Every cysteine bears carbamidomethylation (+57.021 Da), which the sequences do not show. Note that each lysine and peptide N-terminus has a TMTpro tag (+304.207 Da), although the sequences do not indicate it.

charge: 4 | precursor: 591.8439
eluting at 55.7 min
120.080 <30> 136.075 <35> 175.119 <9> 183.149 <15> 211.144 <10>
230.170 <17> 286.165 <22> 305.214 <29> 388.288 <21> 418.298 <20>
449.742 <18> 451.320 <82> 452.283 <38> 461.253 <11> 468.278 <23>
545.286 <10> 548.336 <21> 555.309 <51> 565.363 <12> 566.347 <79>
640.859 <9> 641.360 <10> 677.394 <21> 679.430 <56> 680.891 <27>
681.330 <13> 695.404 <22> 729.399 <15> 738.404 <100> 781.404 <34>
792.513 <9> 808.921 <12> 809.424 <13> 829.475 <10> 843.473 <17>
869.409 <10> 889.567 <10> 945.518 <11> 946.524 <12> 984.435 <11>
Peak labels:
- 451.320: y1 +K
- 566.347: y2 +D
- 679.430: y3 +I
- 792.513: y4 +L
- 889.567: y5 +P
- 468.278: b1 +Y
- 555.309: b2 +S
- 781.404: b4 +PE
- 680.891: b6^2+ +FK
- 738.404: b7^2+ +D
- 843.473: b9^2+ +PL
- 548.336: y2-18
- 729.399: b7-18^2+
- 183.149: internal PL-28
- 211.144: internal PL
- 695.404: internal FKD
- 120.080: imm. F
- 136.075: imm. Y
- 305.214: whole tag
Peptide call: YSPEFKDPLIDK
Chance of being right: 99%
Modified residues: only the fixed ones; Precursor error: -3.9 ppm; Cleavages seen: 9 of 11; Organism: Homo sapiens; Observed mass: 2363.346 Da; Order taken from the database: P3-E4, F5-K6

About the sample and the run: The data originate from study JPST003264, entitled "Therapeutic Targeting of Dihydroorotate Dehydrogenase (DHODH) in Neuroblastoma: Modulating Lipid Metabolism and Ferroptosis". The biological source of the sample is Homo sapiens. Sample details: strain: SK-N-BE(2)C; material: cells; medium: DMEM with 10% fetal bovine serum; mixed conditions: Regorafenib vs DMSO vehicle, DHODH shRNA knockdown vs LacZ control; fraction: fraction 7. The digesting enzyme was trypsin. Acquired on Orbitrap Fusion Lumos with HCD.